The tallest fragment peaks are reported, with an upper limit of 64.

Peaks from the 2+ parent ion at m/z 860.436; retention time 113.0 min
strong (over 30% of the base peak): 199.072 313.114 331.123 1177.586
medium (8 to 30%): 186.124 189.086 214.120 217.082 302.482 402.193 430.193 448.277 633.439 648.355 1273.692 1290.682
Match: DTNVLSDDLVAELTSK (probable)
Calculated monoisotopic mass: 1718.8574 Da; Share of listed intensity explained: 84%; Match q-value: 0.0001; Neutral mass: 1718.857 Da
Explained peaks:
186.124 → internal NV-CO
189.086 → a(2)
199.072 → b(2)-H2O
214.120 → internal NV
217.082 → b(2)
313.114 → b(3)-H2O
331.123 → b(3)
430.193 → b(4)
448.277 → y(4)
648.355 → y(6)
1177.586 → y(11)
1290.682 → y(12)

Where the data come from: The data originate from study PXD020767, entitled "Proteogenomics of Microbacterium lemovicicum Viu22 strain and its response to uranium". organism=Microbacterium sp. LEw-1055. Shotgun proteomics of the bacterium Microbacterium lemovicicum Viu22 exposed to 10 µM uranyl nitrate versus an untreated control, sampled at 30 min, 4 h and 24 h. Proteins were identified against a database derived from the strain's complete genome. Recorded for this sample: strain: Viu22. Cleaved with trypsin. The instrument used was Q Exactive HF.